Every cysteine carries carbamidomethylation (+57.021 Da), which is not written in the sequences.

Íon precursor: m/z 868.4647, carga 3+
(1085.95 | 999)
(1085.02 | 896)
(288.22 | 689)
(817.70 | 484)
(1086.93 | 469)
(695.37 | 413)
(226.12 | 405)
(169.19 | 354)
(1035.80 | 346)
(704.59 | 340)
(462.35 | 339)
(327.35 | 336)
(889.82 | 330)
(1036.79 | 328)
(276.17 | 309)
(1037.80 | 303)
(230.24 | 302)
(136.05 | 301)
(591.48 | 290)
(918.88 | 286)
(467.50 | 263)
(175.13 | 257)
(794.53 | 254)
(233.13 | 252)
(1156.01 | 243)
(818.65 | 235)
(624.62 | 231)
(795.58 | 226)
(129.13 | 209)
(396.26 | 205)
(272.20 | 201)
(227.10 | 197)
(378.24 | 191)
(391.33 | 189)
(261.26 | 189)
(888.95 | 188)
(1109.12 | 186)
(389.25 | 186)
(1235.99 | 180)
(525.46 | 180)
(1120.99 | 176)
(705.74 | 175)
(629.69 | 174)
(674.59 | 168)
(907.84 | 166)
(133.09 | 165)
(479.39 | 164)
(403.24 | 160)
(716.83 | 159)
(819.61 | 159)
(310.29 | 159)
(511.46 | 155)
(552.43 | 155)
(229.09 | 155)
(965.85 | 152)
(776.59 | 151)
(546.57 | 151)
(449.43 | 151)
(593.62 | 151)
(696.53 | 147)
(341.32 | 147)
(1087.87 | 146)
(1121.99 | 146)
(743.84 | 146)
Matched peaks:
y1 +R 175.13
y2 +I 288.22
y3 +N[Deamidated] 403.24
y7 817.70
y10 +PVA 1085.02
y11 +A 1156.01
b3 +EEH 396.26
b4 +E 525.46
b5 +V 624.62
b6 +A 695.37
b7 +V 794.53
b10 +LGA 1035.80
b3-H2O 378.24
y6 or b14-NH3++ 716.83
b6 M+1 696.53
y7 M+1 818.65
Sequence: EEHEVAVLGAPQTSAPVATTVIN[Deamidated]IR (high, 99%)
Molecular formula: C113H187N31O39
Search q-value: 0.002
From protein: Interferon induced transmembrane protein 3 (IFITM3, A0A0B8RSR9)
Location: 24-48
Organism: Sus scrofa
Observed mass: 2602.372 Da

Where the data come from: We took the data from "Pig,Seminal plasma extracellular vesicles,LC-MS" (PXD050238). The specimen is from Sus scrofa domesticus. Extracellular vesicles isolated from seminal plasma by differential ultracentrifugation and 0.22 µm filtration; lysed in 8 M urea, reduced, alkylated, trypsin-digested by FASP; C18 nano-LC with 12-step separation on Orbitrap Fusion, data-dependent MS/MS. Conditions of this sample: strain: Yorkshire; material: seminal plasma extracellular vesicles; extract: ultracentrifugation-isolated vesicles, urea lysis, FASP trypsin digest. Digestion was done with trypsin. MS/MS on Orbitrap Fusion, fragmentation by HCD. Fragment m/z values are accurate only to about 0.5.